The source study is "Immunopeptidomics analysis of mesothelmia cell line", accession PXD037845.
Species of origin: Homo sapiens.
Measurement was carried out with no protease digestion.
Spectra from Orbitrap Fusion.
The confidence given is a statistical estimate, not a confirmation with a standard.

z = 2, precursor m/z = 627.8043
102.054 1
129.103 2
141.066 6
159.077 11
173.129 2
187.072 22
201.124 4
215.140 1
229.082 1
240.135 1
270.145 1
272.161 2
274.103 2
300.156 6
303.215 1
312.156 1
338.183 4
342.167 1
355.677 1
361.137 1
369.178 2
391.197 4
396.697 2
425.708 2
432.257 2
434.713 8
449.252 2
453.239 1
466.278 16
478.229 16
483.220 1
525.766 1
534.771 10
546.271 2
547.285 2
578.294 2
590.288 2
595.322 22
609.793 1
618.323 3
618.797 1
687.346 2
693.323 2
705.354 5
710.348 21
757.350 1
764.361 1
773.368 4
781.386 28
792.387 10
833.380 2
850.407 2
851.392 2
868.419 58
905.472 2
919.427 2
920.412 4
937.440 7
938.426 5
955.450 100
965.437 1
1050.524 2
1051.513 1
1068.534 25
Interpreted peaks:
- y2 +RY, 338.183
- y3 +K, 466.278
- y4 +E, 595.322
- y5 +D, 710.348
- y5²⁺, 355.677
- y6 +A, 781.386
- y6²⁺, 391.197
- y7 +S, 868.419
- y7²⁺, 434.713
- y8 +S, 955.450
- y8²⁺, 478.229
- y9 +L, 1068.534
- y9²⁺, 534.771
- b2 +GE, 187.072
- b3 +L, 300.156
- y3-NH3, 449.252
- y4-NH3, 578.294
- y5-NH3, 693.323
- y6-NH3, 764.361
- y7-H2O, 850.407
- y7-NH3, 851.392
- y7-H2O²⁺, 425.708
- y8-H2O, 937.440
- y8-NH3, 938.426
- y9-H2O, 1050.524
- y9-NH3, 1051.513
- y9-H2O²⁺, 525.766
- y10-H2O²⁺, 590.288
- b4-H2O, 369.178
- a2, 159.077
- a3, 272.161
- precursor-H2O²⁺, 618.797
- int(LS-CO), 173.129
- int(LS), 201.124
- int(SAD), 274.103
- int(SSAD), 361.137
- Imm-E, 102.054
Peptide candidates:
1. GELSSADEKRY, probability 99%
Modifications: none; Molecular formula: C52H83N15O21; Cleavages seen: 8 of 10; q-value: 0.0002; Observed mass: 1253.594 Da; Order not shown by the fragments: G1-E2, R10-Y11